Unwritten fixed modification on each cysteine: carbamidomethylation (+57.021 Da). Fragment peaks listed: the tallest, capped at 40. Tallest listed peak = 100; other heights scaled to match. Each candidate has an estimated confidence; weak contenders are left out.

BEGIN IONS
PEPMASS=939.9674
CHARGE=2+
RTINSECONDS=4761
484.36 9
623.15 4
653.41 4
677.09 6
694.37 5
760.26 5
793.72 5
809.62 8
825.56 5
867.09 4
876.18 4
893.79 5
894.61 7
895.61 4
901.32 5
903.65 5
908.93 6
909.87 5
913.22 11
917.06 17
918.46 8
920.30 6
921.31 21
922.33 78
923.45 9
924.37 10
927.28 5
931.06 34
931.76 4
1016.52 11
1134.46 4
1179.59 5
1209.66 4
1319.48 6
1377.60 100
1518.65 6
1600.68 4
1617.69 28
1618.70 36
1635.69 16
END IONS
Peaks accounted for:
* 653.41 = y5
* 1016.52 = y8 +SFE
* 1179.59 = y9 +Y
* 1377.60 = y11 +PT
* 825.56 = y14++ +SGK
* 876.18 = y15++ +T
* 1635.69 = b14
* 484.36 = b5-H2O
* 1209.66 = b11-NH3
* 1518.65 = b13-H2O
* 1617.69 = b14-H2O
* 1618.70 = b14-NH3
* 931.06 = precursor-H2O++
Suggested sequence: QTSGKPTYSFEYFVPK (0.99)
Modifications: none; Backbone bonds with an ion: 7 of 15; Species: Saccharomyces cerevisiae; Residues whose order the peaks leave open: S3-K5, P6-T7, S9-E11, Y12-V14, P15-K16

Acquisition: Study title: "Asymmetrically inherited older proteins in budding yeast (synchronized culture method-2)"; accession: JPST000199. Sample from Saccharomyces cerevisiae. The study seeks yeast proteins whose older copies are preferentially retained by mother cells at division, which may contribute to replicative aging. Virgin G1 cells were grown through one synchronized cycle while newly synthesized proteins were labelled with stable-isotope amino acids; mother and daughter cells were then separated and their proteomes analysed in three datasets, each fractionated. Recorded for this sample: run type: fraction series; material: mother cells; time: one synchronized cell cycle from virgin G1 cells; fraction: 21. Proteolytic enzyme: trypsin. The measurements were made on LTQ Orbitrap. Fragments were measured at unit resolution, so match them within 0.5 m/z.